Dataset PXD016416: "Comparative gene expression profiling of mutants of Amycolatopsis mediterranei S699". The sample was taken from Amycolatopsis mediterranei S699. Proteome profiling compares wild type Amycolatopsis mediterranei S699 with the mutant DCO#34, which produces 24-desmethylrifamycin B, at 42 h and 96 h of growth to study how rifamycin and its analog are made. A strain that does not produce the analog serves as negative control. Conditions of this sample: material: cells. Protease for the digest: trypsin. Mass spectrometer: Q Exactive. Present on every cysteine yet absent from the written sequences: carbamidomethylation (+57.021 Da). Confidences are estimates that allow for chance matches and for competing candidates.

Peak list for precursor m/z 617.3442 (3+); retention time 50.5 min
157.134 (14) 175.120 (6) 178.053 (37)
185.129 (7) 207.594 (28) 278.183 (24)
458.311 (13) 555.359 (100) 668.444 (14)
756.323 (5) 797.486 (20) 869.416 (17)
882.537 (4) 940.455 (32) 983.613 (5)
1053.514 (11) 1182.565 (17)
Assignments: 175.120 = y1 | 458.311 = y4 | 555.359 = y5 | 278.183 = y5^2 | 668.444 = y6 | 797.486 = y7 | 185.129 = b2 | 869.416 = b8 | 940.455 = b9 | 1182.565 = b11 | 157.134 = a2
Candidate sequences:
- LAEFEHAAAIELPALVR (99%)
Precursor error: +0.5 ppm; Matched intensity: 75%; Taxon: Amycolatopsis mediterranei; Order not shown by the fragments: L1-A2, E3-A8, A14-V16